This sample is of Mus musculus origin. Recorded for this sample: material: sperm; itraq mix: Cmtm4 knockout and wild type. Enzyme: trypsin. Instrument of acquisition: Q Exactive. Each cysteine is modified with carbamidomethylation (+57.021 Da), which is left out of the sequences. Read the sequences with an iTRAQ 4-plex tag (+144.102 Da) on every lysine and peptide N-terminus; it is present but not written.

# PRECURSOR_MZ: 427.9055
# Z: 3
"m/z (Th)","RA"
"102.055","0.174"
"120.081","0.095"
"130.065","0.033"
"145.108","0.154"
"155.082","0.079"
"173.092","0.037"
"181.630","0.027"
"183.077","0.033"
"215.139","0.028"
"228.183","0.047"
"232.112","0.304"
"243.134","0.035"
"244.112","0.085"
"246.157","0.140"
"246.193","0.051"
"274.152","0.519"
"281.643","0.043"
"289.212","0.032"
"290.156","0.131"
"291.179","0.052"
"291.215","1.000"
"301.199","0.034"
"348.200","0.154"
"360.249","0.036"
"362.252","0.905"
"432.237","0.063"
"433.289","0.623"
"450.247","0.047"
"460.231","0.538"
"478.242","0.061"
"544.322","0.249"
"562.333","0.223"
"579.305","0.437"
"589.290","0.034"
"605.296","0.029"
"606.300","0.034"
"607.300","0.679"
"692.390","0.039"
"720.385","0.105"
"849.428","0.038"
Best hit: EWFLEAAK [99%]
PTMs: only the fixed ones | Formula: C56[13C]6H92N12[15N]2O15 | Calculated mass: 1280.7009 Da | Share of listed intensity explained: 82% | Residues whose order the peaks leave open: none
Peak labels: 291.215 is y1 | 362.252 is y2 | 607.300 is b3 | 433.289 is y3 | 460.231 is b2 | 274.152 is b1 | 579.305 is a3 | 544.322 is y4-H2O | 562.333 is y4 | 102.055 is immonium E | 145.108 is cleaved tag | 246.157 is a1 | 720.385 is b4 | 120.081 is immonium F | 432.237 is a2 | 692.390 is a4 | 849.428 is b5 | 243.134 is LE internal | 589.290 is b3-H2O | 215.139 is LE-CO internal | 181.630 is y2^2